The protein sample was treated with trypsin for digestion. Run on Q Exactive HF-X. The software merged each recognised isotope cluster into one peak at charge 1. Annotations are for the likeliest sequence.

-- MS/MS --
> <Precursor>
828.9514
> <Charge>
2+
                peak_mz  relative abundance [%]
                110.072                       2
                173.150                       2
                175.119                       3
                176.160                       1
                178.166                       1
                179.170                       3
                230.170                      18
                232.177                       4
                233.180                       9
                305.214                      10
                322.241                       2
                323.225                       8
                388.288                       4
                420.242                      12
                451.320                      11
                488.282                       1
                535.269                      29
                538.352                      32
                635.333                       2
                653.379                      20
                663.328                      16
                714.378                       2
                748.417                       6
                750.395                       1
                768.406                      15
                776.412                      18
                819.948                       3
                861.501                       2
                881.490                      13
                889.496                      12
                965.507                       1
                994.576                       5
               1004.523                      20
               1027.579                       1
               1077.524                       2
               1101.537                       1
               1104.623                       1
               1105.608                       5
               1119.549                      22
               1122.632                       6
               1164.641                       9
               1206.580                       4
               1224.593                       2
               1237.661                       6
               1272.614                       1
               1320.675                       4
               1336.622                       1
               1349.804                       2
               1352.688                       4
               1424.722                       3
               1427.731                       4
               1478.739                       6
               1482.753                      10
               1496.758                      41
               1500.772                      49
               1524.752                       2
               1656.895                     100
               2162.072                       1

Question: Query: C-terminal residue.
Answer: Lysine (K)

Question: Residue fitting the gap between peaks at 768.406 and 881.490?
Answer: They sit 113.084 apart, and that matches leucine or isoleucine (L/I) (residue mass 113.084).

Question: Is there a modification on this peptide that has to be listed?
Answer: Yes. What should be reported: a TMTpro tag on the N-terminus and a TMTpro tag on K9.

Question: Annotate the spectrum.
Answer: 451.320 = y1 +K[TMTpro], 538.352 = y2 +S, 653.379 = y3 +D, 768.406 = y4 +D, 881.490 = y5 +L, 994.576 = y6 +L, 1122.632 = y7 +Q, 1237.661 = y8 +D, 420.242 = b1 +[TMTpro]-D, 535.269 = b2 +D, 663.328 = b3 +Q, 776.412 = b4 +L, 889.496 = b5 +L, 1004.523 = b6 +D, 1119.549 = b7 +D, 1206.580 = b8 +S, 750.395 = y4-H2O, 1104.623 = y7-H2O, 1105.608 = y7-NH3, 1101.537 = b7-H2O, 635.333 = a3, 748.417 = a4, 861.501 = a5, 819.948 = precursor-H2O²⁺, 1656.895 = precursor, 305.214 = cleaved tag

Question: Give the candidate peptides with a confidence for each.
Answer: [TMTpro]-DDQLLDDSK[TMTpro], probability 99%

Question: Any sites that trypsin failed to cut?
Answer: No, none.